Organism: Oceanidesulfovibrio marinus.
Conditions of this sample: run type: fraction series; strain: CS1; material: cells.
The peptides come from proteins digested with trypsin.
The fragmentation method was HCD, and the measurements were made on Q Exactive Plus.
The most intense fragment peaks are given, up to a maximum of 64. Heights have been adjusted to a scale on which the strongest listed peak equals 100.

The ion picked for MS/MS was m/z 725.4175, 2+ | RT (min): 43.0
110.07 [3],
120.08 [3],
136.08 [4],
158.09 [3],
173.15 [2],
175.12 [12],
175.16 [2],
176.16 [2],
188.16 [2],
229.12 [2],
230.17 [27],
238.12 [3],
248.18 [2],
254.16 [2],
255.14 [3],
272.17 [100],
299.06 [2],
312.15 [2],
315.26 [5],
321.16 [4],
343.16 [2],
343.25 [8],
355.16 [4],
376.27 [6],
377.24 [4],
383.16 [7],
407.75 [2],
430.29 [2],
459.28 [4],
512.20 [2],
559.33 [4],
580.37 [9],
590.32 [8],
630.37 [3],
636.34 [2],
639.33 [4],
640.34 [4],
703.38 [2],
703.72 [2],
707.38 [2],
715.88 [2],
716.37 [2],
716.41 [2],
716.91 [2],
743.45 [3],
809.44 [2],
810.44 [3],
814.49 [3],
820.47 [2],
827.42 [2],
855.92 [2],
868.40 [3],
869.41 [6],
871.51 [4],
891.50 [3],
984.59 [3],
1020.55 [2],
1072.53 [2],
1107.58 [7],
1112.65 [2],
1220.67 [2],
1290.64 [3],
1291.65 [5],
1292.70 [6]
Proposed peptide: (tmt)-LSEALAGLQYR (confidence 99%)
Modifications: a TMT 6/10/11-plex tag on the N-terminus | Formula: C62[13C]4H109N16[15N]O19 | Calculated mass: 1448.8190 Da | Precursor error: +1.0 ppm | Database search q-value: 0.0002 | From protein: 2-amino-4-hydroxy-6-hydroxymethyldihydropteridine pyrophosphokinase (folK, A0ABX6NEB8) | Protein positions: 151-161 | Organism: Oceanidesulfovibrio marinus | Residues the ladder does not order: none
Peak assignments:
136.08  imm Y
158.09  y1-NH3
175.12  y1
230.17  cleaved tag
315.26  a1
321.16  y2-NH3
343.25  b1
430.29  b2
559.33  b3
630.37  b4
636.34  y5
707.38  y6
716.41  parent-H2O(2+)
716.91  parent-NH3(2+)
743.45  b5
814.49  b6
820.47  y7
871.51  b7
891.50  y8
984.59  b8
1020.55  y9
1107.58  y10
1112.65  b9
Probable second peptide in the scan: (tmt)-FFDNDGFK(tmt), 2+, precursor 724.39. Ions: y1 376.27, y3 580.37, b3 639.33, y5 809.44, b5 868.40